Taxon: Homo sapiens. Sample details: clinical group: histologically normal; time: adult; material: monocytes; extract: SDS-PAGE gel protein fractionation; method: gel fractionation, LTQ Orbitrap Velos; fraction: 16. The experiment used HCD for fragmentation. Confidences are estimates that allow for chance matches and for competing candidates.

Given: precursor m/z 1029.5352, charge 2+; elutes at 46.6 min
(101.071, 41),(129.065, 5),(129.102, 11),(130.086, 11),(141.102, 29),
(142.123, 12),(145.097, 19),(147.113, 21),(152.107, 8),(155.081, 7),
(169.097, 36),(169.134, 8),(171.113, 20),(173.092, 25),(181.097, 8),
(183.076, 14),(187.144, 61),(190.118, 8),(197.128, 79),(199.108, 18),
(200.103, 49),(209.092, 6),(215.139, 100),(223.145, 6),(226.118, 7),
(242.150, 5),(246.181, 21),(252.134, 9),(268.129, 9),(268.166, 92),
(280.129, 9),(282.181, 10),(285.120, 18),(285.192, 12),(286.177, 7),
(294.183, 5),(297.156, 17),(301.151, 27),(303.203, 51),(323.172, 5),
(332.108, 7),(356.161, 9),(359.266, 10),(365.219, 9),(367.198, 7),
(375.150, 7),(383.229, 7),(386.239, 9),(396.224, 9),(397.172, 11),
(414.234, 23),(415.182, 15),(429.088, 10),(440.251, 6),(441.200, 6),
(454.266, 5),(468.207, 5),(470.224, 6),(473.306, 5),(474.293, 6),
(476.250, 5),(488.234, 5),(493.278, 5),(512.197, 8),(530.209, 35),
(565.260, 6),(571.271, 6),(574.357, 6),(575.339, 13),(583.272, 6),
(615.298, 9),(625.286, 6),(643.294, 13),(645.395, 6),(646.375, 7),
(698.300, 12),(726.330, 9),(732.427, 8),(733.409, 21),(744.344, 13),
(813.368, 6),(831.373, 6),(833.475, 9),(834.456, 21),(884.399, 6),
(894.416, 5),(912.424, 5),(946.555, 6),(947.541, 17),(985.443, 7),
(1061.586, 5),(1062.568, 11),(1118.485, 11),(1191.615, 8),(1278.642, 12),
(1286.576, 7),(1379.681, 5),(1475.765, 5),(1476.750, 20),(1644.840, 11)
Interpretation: LTAQPAPTSEDLTSATN(deam)IVK
Match confidence: 99%
Other candidates: -
Calculated monoisotopic mass: 2057.0528 Da
Precursor mass error: +1.5 ppm
Matched intensity: 69%
Cleavages seen: 17 of 19
Source protein: Alpha-2-macroglobulin (A2M, P01023)
Position in protein: 1217-1236
Stretches of unproven order: L1-T2, P5-A6
Interpreted peaks: 101.071 Q immonium | 129.102 y1-H2O | 130.086 y1-NH3 | 141.102 int PA-CO | 145.097 int TA-CO | 147.113 y1 | 155.081 int TA-H2O | 169.097 int PA | 171.113 int PT-CO | 173.092 int TA | 181.097 int PT-H2O | 187.144 a2 | 197.128 b2-H2O | 199.108 int PT | 200.103 int AQ | 215.139 b2 | 226.118 int QP | 246.181 y2 | 268.166 b3-H2O | 286.177 b3 | 297.156 int AQP | 301.151 int TAQ | 332.108 int SED | 359.266 y3 | 367.198 int PAPT | 375.150 int SATN(deam) | 386.239 a4 | 396.224 b4-H2O | 414.234 b4 | 415.182 int PTSE | 474.293 y4 | 493.278 b5-H2O | 530.209 int PTSED | 575.339 y5 | 583.272 int PAPTSE | 643.294 int PTSEDL | 646.375 y6 | 733.409 y7 | 834.456 y8 | 947.541 y9 | 1062.568 y10 | 1191.615 y11 | 1278.642 y12 | 1379.681 y13 | 1476.750 y14 | 1644.840 y16